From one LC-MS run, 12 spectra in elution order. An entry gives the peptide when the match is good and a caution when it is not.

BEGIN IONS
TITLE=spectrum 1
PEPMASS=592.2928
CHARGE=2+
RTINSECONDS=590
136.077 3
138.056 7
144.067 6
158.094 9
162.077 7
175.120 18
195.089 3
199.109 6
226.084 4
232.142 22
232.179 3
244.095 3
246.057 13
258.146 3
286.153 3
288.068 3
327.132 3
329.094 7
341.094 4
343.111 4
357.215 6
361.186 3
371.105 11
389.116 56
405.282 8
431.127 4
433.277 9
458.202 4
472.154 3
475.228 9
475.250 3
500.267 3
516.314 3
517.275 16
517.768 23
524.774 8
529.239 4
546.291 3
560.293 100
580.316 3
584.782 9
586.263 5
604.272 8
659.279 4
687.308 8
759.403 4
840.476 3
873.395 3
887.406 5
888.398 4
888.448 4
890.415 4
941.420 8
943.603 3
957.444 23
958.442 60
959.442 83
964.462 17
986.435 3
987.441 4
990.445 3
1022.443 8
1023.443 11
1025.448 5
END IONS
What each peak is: y1 = 175.12 | y2 = 232.14 | y3 = 361.19 | y4 = 475.23 | y5 = 604.27 | b1 = 433.28 | b2 = 580.32 | y1-NH3 = 158.09 | y4-NH3 = 458.20 | y5-H2O = 586.26 | y6-CH4SO = 687.31 | b2-CH4SO = 516.31 | b4-CH4SO = 759.40 | b5-CH4SO = 888.45 | a1 = 405.28 | parent-CH4SO 2+ = 560.29
Best hit: [TMTpro]-QM[Oxidation]ENEGR (0.90)
Molecular formula: C40[13C]7H79N13[15N]2O18S | Calculated mass: 1182.5624 Da | Explained intensity: 31% | From protein: A-kinase anchor protein SPHKAP (Sphkap, Q6NSW3) | Organism: Mus musculus

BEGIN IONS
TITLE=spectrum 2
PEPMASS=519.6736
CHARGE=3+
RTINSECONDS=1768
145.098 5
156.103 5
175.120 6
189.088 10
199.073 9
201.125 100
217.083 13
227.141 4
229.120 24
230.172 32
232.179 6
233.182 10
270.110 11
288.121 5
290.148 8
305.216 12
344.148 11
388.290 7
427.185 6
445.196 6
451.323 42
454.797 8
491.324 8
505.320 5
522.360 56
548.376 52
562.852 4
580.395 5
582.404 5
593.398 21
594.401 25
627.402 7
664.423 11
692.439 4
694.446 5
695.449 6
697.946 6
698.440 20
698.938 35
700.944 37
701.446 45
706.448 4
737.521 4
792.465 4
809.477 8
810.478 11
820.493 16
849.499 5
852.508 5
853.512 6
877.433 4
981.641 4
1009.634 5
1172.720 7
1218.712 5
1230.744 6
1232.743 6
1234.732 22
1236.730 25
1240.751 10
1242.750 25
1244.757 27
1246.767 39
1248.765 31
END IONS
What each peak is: y1 = 451.32 | y2 = 548.38 | y4 = 706.45 | y6 = 820.49 | b1 = 737.52 | b4 2+ = 454.80 | b5 = 1009.63 | b5 2+ = 505.32 | a5 = 981.64 | whole tag = 305.22
Best hit: [TMTpro]-K[TMTpro]GGGTPK[TMTpro] (0.90)
Molecular formula: C51[13C]21H124N12[15N]6O18 | Calculated mass: 1555.9868 Da | Explained intensity: 16%

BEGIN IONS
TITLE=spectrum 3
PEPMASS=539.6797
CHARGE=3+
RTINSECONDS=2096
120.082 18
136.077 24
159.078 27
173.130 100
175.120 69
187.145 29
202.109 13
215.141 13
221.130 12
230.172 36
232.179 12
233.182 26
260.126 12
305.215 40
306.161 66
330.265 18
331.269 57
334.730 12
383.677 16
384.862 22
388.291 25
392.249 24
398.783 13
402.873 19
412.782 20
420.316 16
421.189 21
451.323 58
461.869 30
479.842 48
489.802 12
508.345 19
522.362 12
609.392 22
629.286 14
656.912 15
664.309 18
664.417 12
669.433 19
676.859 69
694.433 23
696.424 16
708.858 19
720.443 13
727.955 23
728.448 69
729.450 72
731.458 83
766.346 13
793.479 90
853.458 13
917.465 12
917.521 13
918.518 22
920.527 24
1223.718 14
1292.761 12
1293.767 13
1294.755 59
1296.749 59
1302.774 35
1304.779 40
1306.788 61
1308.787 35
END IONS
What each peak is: y1 = 451.32 | y2 = 508.35 | y3 = 609.39 | y4 = 696.42 | y5 = 793.48 | b1 = 392.25 | b2 2+ = 412.78 | whole tag = 305.22
Best hit: [TMTpro]-SK[TMTpro]PSTGK[TMTpro] (0.90)
Molecular formula: C53[13C]21H128N12[15N]6O20 | Calculated mass: 1616.0079 Da | Explained intensity: 15% | From protein: Cohesin subunit SA-2 (Stag2, O35638) | Organism: Mus musculus

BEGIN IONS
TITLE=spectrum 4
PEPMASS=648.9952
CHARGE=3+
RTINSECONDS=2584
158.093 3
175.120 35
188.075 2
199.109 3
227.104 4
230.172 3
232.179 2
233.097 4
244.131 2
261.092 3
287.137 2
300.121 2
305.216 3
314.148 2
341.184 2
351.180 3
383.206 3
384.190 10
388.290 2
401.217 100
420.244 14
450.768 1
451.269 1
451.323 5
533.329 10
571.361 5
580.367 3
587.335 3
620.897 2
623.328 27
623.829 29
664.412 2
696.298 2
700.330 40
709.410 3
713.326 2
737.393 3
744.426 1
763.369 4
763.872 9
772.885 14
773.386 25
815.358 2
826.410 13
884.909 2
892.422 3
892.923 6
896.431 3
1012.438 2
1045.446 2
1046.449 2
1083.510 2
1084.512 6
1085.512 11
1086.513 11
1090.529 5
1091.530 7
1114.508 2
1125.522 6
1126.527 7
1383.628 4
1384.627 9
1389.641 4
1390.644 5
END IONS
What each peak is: y1 = 175.12 | y3 = 401.22 | y6 = 700.33 | y7 = 815.36 | y9 = 1045.45 | y13 2+ = 763.37 | b1 = 420.24 | b2 = 533.33 | b4 = 744.43 | b5 2+ = 450.77 | b8 2+ = 623.33 | b11 2+ = 772.89 | y1-NH3 = 158.09 | y2-NH3 = 287.14 | y3-H2O = 383.21 | y3-NH3 = 384.19 | b11-H2O 2+ = 763.87 | internal PE-CO = 199.11 | internal PE = 227.10 | internal DPS = 300.12 | internal PNRTED = 713.33 | whole tag = 305.22 | b5 2+ M+1 = 451.27 | b8 2+ M+1 = 623.83 | b11 2+ M+1 = 773.39 | y9 M+1 = 1046.45
Best hit: [TMTpro]-DLPNRTEDPSDPER (0.99)
Molecular formula: C74[13C]7H130N22[15N]2O31 | Calculated mass: 1943.9509 Da | Explained intensity: 69% | From protein: Ryanodine receptor 2 (Ryr2, E9Q401) | Organism: Mus musculus

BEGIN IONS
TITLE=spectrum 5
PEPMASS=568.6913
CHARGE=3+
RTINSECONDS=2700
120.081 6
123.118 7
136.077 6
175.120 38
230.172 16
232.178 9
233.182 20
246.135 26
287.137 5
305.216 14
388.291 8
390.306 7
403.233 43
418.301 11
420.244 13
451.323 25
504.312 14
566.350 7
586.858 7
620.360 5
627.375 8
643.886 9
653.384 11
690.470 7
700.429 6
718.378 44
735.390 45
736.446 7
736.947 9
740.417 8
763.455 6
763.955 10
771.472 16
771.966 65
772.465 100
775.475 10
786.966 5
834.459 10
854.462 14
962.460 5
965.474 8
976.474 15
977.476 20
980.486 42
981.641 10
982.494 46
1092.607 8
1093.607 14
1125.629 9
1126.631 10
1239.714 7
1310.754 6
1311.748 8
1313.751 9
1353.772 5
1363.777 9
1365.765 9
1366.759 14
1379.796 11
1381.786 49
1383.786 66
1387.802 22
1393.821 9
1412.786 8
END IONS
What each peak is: y1 = 451.32 | y2 = 566.35 | y3 = 653.38 | y4 = 740.42 | y5 = 854.46 | y6 2+ = 643.89 | b1 = 418.30 | b6 2+ = 627.38 | a1 = 390.31 | whole tag = 305.22
Best hit: [TMTpro]-LK[TMTpro]NSSDK[TMTpro] (0.90)
Molecular formula: C56[13C]21H133N13[15N]6O22 | Calculated mass: 1703.0399 Da | Explained intensity: 10% | From protein: Lamin-B2 (Lmnb2, P21619) | Organism: Mus musculus

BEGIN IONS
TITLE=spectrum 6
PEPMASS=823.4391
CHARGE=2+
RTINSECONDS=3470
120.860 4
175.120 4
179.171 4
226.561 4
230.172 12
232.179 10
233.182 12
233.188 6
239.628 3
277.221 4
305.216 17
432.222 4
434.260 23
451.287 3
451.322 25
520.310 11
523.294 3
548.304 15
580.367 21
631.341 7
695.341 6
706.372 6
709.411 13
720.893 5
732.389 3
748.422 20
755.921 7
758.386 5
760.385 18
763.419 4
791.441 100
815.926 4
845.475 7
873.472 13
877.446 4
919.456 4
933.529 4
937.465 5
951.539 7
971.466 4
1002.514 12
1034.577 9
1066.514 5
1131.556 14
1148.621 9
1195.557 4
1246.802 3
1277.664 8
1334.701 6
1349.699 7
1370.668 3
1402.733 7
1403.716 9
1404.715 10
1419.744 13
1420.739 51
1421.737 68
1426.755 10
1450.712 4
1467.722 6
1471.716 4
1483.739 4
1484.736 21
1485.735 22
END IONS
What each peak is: y1 = 451.32 | y2 = 580.37 | y3 = 709.41 | y5 = 951.54 | b1 = 434.26 | b2 = 548.30 | b3 = 695.34 | b5 = 937.47 | b6 = 1066.51 | b7 = 1195.56 | y5-H2O = 933.53 | y6-CH4SO = 1034.58 | y7-CH4SO = 1148.62 | b3-CH4SO = 631.34 | b4-CH4SO = 760.39 | b5-CH4SO = 873.47 | b5-H2O = 919.46 | b6-CH4SO = 1002.51 | b7-CH4SO = 1131.56 | a2 = 520.31 | parent-CH4SO 2+ = 791.44 | whole tag = 305.22
Best hit: [TMTpro]-ENM[Oxidation]ELEEK[TMTpro] (0.99)
Molecular formula: C57[13C]14H118N12[15N]4O25S | Calculated mass: 1644.8526 Da | Explained intensity: 46% | From protein: SWI/SNF-related matrix-associated actin-dependent regulator of chromatin subfamily A member 5 (Smarca5, Q91ZW3) | Organism: Mus musculus

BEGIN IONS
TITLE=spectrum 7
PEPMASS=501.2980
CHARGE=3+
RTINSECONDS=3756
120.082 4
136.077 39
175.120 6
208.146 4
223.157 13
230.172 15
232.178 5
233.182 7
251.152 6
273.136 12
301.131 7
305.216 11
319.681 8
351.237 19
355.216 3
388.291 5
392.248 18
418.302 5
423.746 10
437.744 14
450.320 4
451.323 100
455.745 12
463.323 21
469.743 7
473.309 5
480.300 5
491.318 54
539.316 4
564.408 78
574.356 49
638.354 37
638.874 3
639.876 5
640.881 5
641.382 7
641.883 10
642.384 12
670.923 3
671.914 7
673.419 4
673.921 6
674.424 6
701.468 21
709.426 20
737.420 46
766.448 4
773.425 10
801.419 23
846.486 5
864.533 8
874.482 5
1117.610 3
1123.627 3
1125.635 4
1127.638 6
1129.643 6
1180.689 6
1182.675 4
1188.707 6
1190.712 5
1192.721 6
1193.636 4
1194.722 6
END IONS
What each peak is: y1 = 451.32 | y2 = 564.41 | y3 = 701.47 | y3 2+ = 351.24 | y4 = 864.53 | b1 = 392.25 | b2 = 491.32 | b3 = 638.35 | b4 = 801.42 | b5 2+ = 469.74 | b2-H2O = 473.31 | b3-CH4SO = 574.36 | b4-CH4SO = 737.42 | b5-CH4SO = 874.48 | a2 = 463.32 | a4 = 773.43 | internal HI-CO = 223.16 | internal HI = 251.15 | internal YH-CO = 273.14 | internal YH = 301.13 | imm Y = 136.08 | whole tag = 305.22
Best hit: [TMTpro]-SVM[Oxidation]YHIK[TMTpro] (0.99)
Molecular formula: C56[13C]14H114N12[15N]4O17S | Calculated mass: 1500.8620 Da | Explained intensity: 69% | From protein: Astrotactin-1 (Astn1, Q61137) | Organism: Mus musculus

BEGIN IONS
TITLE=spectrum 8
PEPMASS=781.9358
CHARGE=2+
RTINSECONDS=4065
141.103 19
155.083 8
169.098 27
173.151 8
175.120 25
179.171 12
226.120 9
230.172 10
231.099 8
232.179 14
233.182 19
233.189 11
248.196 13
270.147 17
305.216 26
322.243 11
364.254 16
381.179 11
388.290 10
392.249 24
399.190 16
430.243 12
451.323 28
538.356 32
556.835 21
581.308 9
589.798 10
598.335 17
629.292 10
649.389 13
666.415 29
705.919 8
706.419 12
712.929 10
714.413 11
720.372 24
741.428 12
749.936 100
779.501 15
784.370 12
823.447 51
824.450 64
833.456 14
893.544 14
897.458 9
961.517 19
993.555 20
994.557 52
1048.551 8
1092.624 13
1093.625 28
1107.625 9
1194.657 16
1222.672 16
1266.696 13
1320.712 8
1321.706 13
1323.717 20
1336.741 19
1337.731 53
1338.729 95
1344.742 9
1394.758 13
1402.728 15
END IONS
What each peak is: y1 = 451.32 | y2 = 538.36 | y3 = 666.42 | y4 = 779.50 | y5 = 893.54 | b1 = 392.25 | b4 = 784.37 | b5 = 897.46 | y3-NH3 = 649.39 | y7-CH4SO = 1107.63 | b4-CH4SO = 720.37 | b5-CH4SO = 833.46 | b6-CH4SO = 961.52 | b7-CH4SO = 1048.55 | a1 = 364.25 | parent-CH4SO 2+ = 749.94 | whole tag = 305.22
Best hit: [TMTpro]-SMM[Oxidation]NLQSK[TMTpro] (0.50); or [TMTpro]-SM[Oxidation]MNLQSK[TMTpro] (0.40)
The doubt is over which residue is modified.
From protein: DNA topoisomerase 1 (Top1, Q04750) | Organism: Mus musculus

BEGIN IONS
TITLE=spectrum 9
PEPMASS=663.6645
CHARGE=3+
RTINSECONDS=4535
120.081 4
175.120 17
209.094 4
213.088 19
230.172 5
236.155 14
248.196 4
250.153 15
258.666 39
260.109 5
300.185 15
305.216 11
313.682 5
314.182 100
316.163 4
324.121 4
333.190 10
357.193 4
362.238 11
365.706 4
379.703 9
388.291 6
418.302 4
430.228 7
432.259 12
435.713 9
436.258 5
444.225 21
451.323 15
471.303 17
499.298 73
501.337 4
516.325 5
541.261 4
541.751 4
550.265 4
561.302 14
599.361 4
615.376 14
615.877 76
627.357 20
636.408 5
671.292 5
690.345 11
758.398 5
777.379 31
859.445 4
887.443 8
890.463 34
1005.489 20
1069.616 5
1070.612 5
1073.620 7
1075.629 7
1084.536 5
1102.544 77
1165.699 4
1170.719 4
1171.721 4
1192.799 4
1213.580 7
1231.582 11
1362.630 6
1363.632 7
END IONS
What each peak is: y1 = 175.12 | y3 = 333.19 | y4 = 432.26 | y5 = 561.30 | y6 = 690.35 | y7 = 777.38 | y8 = 890.46 | y9 = 1005.49 | y10 = 1102.54 | y11 = 1231.58 | y12 = 1362.63 | b1 = 362.24 | b2 = 499.30 | b2 2+ = 250.15 | b3 = 627.36 | b3 2+ = 314.18 | b4 = 758.40 | b4 2+ = 379.70 | b5 = 887.44 | b5 2+ = 444.23 | b7 2+ = 550.27 | y3-NH3 = 316.16 | y10-H2O = 1084.54 | y11-H2O = 1213.58 | b5-NH3 2+ = 435.71 | b7-H2O 2+ = 541.26 | b7-NH3 2+ = 541.75 | a2 = 471.30 | a3 = 599.36 | a5 = 859.45 | internal PD = 213.09 | internal QM = 260.11 | internal PDLSEE = 671.29 | whole tag = 305.22 | y12 M+1 = 1363.63
Best hit: [TMTpro]-GHQMEPDLSEEVSAR (0.99)
Molecular formula: C76[13C]7H134N22[15N]2O30S | Calculated mass: 1987.9594 Da | Explained intensity: 69% | From protein: Sentrin-specific protease 2 (Senp2, Q91ZX6) | Organism: Mus musculus

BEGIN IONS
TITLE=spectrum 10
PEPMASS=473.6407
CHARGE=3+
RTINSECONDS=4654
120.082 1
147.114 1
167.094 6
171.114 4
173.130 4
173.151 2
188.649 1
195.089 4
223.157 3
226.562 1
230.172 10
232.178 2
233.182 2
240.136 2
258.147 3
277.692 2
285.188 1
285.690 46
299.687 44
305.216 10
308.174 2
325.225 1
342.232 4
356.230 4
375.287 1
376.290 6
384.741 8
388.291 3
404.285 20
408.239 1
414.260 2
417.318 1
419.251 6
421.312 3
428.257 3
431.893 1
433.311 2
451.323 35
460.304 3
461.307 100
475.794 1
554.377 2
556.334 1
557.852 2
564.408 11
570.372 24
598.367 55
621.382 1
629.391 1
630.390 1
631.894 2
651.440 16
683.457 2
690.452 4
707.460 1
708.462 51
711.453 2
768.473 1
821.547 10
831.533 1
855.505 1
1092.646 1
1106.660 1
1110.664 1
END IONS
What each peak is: y1 = 451.32 | y2 = 564.41 | y3 = 651.44 | y4 = 708.46 | y5 = 821.55 | b1 = 404.29 | b2 = 461.31 | b3 = 598.37 | b3 2+ = 299.69 | b4 = 711.45 | b4 2+ = 356.23 | b5 = 768.47 | b5 2+ = 384.74 | b6 = 855.51 | b6 2+ = 428.26 | y4-H2O = 690.45 | b6-H2O 2+ = 419.25 | b7-H2O 2+ = 475.79 | a1 = 376.29 | a2 = 433.31 | a3 = 570.37 | a4 = 683.46 | internal GH-CO = 167.09 | internal IG = 171.11 | internal GH = 195.09 | internal IGS-H2O = 240.14 | internal IGS = 258.15 | internal GHI = 308.17 | whole tag = 305.22
Best hit: [TMTpro]-VGHIGSLK[TMTpro] (0.99)
Molecular formula: C52[13C]14H113N13[15N]4O16 | Calculated mass: 1417.8902 Da | Explained intensity: 79% | From protein: Intermembrane lipid transfer protein VPS13A (Vps13a, Q5H8C4) | Organism: Mus musculus

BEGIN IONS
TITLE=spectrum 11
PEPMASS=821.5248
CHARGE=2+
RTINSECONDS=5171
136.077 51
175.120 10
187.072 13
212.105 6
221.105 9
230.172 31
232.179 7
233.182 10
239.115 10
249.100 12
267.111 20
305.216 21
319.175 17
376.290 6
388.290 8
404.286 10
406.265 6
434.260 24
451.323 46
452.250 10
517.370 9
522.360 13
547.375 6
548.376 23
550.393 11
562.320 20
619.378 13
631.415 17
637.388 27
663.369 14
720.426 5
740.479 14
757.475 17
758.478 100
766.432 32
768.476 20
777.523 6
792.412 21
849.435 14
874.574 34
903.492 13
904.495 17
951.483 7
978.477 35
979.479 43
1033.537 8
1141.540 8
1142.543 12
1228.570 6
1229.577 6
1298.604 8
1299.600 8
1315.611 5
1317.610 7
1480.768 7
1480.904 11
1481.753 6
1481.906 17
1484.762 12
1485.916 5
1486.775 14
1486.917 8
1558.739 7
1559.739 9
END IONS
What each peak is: y1 = 451.32 | y2 = 550.39 | y4 = 777.52 | y5 = 874.57 | b1 = 404.29 | b2 = 517.37 | b3 = 631.42 | b4 = 768.48 | a1 = 376.29 | a4 = 740.48 | whole tag = 305.22
Best hit: [TMTpro]-VLNHPNIVK[TMTpro] (0.99)
Molecular formula: C63[13C]14H130N16[15N]4O18 | Calculated mass: 1641.0223 Da | Explained intensity: 19% | From protein: Serine/threonine-protein kinase MARK2 (Mark2, Q05512) | Organism: Mus musculus

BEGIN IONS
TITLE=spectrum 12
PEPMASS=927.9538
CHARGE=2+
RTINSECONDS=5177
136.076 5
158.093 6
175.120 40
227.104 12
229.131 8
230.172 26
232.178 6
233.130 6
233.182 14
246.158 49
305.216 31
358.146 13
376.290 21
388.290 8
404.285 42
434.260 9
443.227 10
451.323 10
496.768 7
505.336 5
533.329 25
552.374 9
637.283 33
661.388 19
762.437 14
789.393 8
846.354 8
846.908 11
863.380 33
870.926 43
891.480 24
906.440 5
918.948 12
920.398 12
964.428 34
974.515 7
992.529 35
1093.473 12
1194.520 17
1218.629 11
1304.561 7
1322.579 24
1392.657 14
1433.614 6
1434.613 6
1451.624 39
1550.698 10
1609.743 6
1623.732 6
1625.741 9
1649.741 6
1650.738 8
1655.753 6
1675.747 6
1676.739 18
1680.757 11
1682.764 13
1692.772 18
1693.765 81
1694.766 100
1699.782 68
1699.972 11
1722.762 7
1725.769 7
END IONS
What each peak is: y1 = 175.12 | y2 = 246.16 | y5 = 637.28 | y7 = 863.38 | y8 = 964.43 | y9 = 1093.47 | y10 = 1194.52 | y11 = 1322.58 | y12 = 1451.62 | b1 = 404.29 | b2 = 533.33 | b3 = 661.39 | b4 = 762.44 | b5 = 891.48 | b6 = 992.53 | b8 = 1218.63 | b11 = 1609.74 | y1-NH3 = 158.09 | y2-NH3 = 229.13 | y7-NH3 = 846.35 | y11-H2O = 1304.56 | y12-H2O = 1433.61 | b6-H2O = 974.52 | a1 = 376.29 | a2 = 505.34 | parent-H2O 2+ = 918.95 | internal PE = 227.10 | internal PEM = 358.15 | whole tag = 305.22 | y12-H2O M+1 = 1434.61
Best hit: [TMTpro]-VEQTETPEMMEAR (0.99)
Molecular formula: C70[13C]7H128N18[15N]2O28S2 | Calculated mass: 1853.8824 Da | Explained intensity: 50% | From protein: DNA mismatch repair protein Msh6 (Msh6, P54276) | Organism: Mus musculus

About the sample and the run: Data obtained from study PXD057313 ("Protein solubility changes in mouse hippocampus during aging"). This sample is of Mus musculus origin. Recorded for this sample: run type: fraction series; material: hippocampus; fraction: 15. The protease used was trypsin. Precursors were fragmented using HCD; instrument: Orbitrap Exploris 480.